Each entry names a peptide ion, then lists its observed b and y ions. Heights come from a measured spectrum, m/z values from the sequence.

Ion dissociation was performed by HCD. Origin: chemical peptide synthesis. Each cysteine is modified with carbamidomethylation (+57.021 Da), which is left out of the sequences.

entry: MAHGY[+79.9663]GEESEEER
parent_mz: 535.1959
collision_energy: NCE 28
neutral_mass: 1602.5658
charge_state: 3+
data:
  175.1190: 27.0  # y1
  304.1616: 28.0  # y2
  325.1430: 8.0  # y5++
  340.1438: 12.0  # b3
  413.6331: 12.0  # b7++
  433.2041: 64.0  # y3
  478.1544: 11.0  # b8++
  562.2467: 47.0  # y4
  640.1949: 21.0  # b5
  649.2787: 100.0  # y5
  697.2164: 35.0  # b6
  778.3214: 22.0  # y6
  826.2590: 67.0  # b7
  955.3016: 32.0  # b8

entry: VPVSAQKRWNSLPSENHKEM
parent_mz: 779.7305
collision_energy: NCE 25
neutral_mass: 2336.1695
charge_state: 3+
data:
  197.1284: 46.2  # b2
  296.1969: 15.4  # b3
  407.1959: 26.9  # y3
  486.2162: 23.1  # y8++
  658.2977: 11.5  # y5
  683.8831: 100.0  # b12++
  840.4468: 15.4  # b15++
  897.4683: 19.2  # b16++
  942.4627: 15.4  # y15++
  965.9977: 38.5  # b17++
  971.4251: 76.9  # y8
  977.9813: 23.1  # y16++
  1021.4973: 76.9  # y17++
  1030.0453: 19.2  # b18++
  1071.0315: 76.9  # y18++
  1119.5579: 34.6  # y19++

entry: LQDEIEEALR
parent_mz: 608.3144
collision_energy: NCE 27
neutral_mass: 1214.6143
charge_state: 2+
data:
  175.1190: 3.0  # y1
  242.1499: 29.0  # b2
  288.2030: 2.0  # y2
  357.1768: 7.0  # b3
  359.2401: 4.0  # y3
  486.2195: 6.0  # b4
  488.2827: 7.0  # y4
  551.7724: 7.0  # y9++
  599.3035: 4.0  # b5
  617.3253: 25.0  # y5
  730.4094: 17.0  # y6
  859.4520: 14.0  # y7
  974.4789: 100.0  # y8
  1102.5375: 4.0  # y9

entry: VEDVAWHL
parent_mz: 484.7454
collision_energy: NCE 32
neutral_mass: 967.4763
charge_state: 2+
data:
  132.1019: 15.0  # y1
  229.1183: 44.0  # b2
  269.1608: 100.0  # y2
  344.1452: 25.0  # b3
  455.2401: 25.0  # y3
  526.2772: 27.0  # y4
  625.3456: 20.0  # y5
  740.3726: 51.0  # y6
  869.4152: 30.0  # y7

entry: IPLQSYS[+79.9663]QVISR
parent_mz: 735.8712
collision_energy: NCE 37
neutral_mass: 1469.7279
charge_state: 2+
data:
  175.1190: 54.0  # y1
  211.1441: 100.0  # b2
  262.1510: 44.0  # y2
  324.2282: 13.0  # b3
  375.2350: 48.0  # y3
  452.2867: 10.0  # b4
  474.3035: 20.0  # y4
  602.3621: 28.0  # y5
  769.3604: 9.0  # y6
  1019.4557: 18.0  # y8

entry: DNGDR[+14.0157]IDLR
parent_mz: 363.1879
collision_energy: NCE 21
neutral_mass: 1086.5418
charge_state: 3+
data:
  175.1190: 4.0  # y1
  202.1186: 3.0  # y3++
  230.0771: 9.0  # b2
  288.2030: 66.0  # y2
  343.7190: 14.0  # y5++
  401.2325: 8.0  # y6++
  403.2299: 34.0  # y3
  429.7432: 100.0  # y7++
  486.7647: 23.0  # y8++
  516.3140: 3.0  # y4
  685.3264: 4.0  # b6

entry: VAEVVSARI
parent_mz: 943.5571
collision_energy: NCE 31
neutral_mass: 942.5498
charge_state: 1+
data:
  171.1128: 18.0  # b2
  288.2030: 11.0  # y2
  300.1554: 81.0  # b3
  359.2401: 10.0  # y3
  399.2238: 100.0  # b4
  446.2722: 13.0  # y4
  498.2922: 26.0  # b5
  585.3243: 6.0  # b6
  644.4090: 69.0  # y6
  656.3614: 8.0  # b7
  812.4625: 44.0  # b8

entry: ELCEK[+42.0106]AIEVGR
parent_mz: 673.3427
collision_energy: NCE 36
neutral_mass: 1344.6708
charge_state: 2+
data:
  175.1190: 12.0  # y1
  232.1404: 33.0  # y2
  243.1339: 17.0  # b2
  331.2088: 36.0  # y3
  403.1646: 6.0  # b3
  460.2514: 53.0  # y4
  552.2793: 4.0  # y9++
  573.3355: 54.0  # y5
  644.3726: 100.0  # y6
  814.4781: 63.0  # y7
  943.5208: 50.0  # y8
  1103.5514: 41.0  # y9